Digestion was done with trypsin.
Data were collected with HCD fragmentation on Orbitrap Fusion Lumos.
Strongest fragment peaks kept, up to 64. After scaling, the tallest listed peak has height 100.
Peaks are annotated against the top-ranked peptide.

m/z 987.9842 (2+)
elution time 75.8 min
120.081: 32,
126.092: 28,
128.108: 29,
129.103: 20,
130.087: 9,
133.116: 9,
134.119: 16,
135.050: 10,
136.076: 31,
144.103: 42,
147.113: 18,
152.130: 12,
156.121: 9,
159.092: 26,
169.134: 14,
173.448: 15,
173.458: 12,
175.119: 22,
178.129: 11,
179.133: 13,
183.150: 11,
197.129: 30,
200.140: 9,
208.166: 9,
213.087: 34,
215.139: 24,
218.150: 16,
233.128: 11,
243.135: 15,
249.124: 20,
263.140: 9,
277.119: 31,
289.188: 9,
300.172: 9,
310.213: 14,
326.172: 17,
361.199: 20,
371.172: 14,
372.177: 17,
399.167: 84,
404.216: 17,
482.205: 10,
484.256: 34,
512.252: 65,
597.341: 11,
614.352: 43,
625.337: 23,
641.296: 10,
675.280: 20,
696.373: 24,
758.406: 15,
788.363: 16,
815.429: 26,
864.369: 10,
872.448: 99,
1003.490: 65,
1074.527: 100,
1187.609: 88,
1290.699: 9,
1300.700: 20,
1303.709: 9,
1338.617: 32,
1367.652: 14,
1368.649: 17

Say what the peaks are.
y1 +K	147.113
y2 +A	218.150
y3 +A	289.188
y4 +D	404.216
y6 +PI	614.352
y8 +GS	758.406
y9 +G	815.429
y10 +G	872.448
y11 +M	1003.490
y12 +A	1074.527
y13 +I	1187.609
y14 +I	1300.700
b2 +FE	277.119
b5 +PDW	675.280
b6 +I	788.363
y1-H2O	129.103
y1-NH3	130.087
y2-H2O	200.140
a2	249.124
internal-PD	213.087
internal-WI	300.172
internal-PID	326.172
internal-PDW	399.167
internal-PDWI	512.252
internal-PDWII	625.337
internal-PDWIIA	696.373
imm F	120.081
imm W	159.092

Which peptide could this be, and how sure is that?
FEPDWIIAMGGGSPIDAAK - 99%

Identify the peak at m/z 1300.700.
The ion y14 accounts for m/z 1300.700: the last 14 residues (IIAMGGGSPIDAAK), charge 1+.